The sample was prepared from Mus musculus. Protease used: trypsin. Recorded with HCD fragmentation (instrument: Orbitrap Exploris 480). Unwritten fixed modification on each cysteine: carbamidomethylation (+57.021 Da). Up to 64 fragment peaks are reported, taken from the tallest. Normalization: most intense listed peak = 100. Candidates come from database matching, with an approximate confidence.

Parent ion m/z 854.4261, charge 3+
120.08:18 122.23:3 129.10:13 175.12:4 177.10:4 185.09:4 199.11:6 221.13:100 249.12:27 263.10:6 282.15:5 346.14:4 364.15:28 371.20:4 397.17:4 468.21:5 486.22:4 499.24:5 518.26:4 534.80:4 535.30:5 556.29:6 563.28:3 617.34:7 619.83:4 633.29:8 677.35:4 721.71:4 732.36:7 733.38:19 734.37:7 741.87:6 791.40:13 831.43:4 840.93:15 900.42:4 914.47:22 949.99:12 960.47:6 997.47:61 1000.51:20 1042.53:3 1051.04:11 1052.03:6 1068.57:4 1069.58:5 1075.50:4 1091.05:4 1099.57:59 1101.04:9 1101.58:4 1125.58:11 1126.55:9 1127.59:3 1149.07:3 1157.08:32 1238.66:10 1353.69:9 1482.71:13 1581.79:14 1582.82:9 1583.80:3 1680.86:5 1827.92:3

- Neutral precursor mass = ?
  From (m/z − 1.00728) × 3 we get 2560.256 Da.

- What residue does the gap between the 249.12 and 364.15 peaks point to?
  The peaks are 115.03 apart, matching aspartate (D) with residue mass 115.03.

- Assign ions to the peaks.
  175.12,y1 +R
556.29,y4 +YAF
900.42,y7 +NTE
997.47,y8 +P
499.24,y8++
1125.58,y9 +K
563.28,y9++
1238.66,y10 +L
619.83,y10++
1353.69,y11 +D
677.35,y11++
1482.71,y12 +E
741.87,y12++
1581.79,y13 +V
791.40,y13++
1680.86,y14 +V
840.93,y14++
1827.92,y15 +F
914.47,y15++
949.99,y16++ +A
1000.51,y17++ +T
1051.04,y18++ +T
1099.57,y19++ +P
733.38,y19+++
1157.08,y20++ +D
249.12,b2 +TF
364.15,b3 +D
831.43,b15++
1042.53,y18-NH3++
1091.05,y19-NH3++
346.14,b3-H2O
221.13,a2
199.11,internal PT
263.10,internal FD
371.20,internal PTTA
518.26,internal PTTAF
120.08,Imm-F

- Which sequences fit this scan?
  TFDPTTAFVVEDLKPNTEYAFR, almost certain, 99%